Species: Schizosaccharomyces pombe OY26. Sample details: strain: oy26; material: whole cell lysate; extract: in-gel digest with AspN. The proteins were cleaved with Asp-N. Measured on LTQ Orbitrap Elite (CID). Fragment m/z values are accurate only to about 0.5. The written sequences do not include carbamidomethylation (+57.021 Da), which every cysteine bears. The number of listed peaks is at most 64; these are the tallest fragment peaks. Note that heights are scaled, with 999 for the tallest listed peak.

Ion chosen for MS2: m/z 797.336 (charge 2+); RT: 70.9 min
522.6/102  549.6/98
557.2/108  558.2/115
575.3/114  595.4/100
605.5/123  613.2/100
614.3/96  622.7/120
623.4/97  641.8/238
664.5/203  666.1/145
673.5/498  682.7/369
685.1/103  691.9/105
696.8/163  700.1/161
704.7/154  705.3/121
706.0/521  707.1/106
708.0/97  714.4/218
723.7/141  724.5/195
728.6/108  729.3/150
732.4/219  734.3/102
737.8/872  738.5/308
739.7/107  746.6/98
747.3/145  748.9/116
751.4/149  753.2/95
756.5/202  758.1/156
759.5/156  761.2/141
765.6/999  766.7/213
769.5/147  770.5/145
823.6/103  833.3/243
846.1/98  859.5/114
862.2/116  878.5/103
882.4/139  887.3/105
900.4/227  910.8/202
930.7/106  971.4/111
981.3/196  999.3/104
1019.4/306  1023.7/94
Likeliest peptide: DDWSAWTHM[Oxidation]KAET
ID confidence: very high
Formula: C69H96N18O24S | Theoretical neutral mass: 1592.6566 Da | Intensity explained: 27% | Bond coverage: 6 of 12 | From protein: Enolase 1-1 (eno101, P40370) | Position in protein: 301-313 | Taxon: Schizosaccharomyces pombe | Measured neutral mass: 1592.657 Da
Peak assignments: b(5)-H2O 557.2, b(5) 575.3, y(5) 595.4, b(11)++ or y(11)-H2O++ 673.5, y(11)++ 682.7, y(6) 732.4, b(12)++ 737.8, b(6) 761.2, y(7) 833.3, b(7) 862.2, b(8) 999.3, y(8) 1019.4